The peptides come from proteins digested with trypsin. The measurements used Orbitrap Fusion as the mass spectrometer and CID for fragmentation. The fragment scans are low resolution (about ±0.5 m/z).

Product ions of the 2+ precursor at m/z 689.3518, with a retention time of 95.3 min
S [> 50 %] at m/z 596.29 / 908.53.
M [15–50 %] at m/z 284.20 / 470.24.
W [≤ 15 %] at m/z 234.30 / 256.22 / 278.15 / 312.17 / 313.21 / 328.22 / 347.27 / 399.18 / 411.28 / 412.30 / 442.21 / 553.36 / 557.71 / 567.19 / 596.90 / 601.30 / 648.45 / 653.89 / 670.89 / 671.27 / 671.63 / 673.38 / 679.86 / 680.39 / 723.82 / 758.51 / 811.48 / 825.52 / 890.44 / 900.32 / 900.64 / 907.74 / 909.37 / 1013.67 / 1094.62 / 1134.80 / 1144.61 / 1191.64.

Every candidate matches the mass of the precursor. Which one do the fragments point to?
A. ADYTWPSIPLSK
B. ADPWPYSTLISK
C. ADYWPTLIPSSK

B fits best. Tally of matched b and y ions: 7 for A, 13 for B and 5 for C.

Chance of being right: 99%
Identified fragments:
ion	m/z
y3+	347.27
y7+	811.48
y8+	908.53
y9+	1094.62
y10+	1191.64
y10++	596.29
b3+	284.20
b4+	470.24
b10+	1144.61
a3+	256.22
a4+	442.21
precursor-H2O++	680.39
y8+ 13C	909.37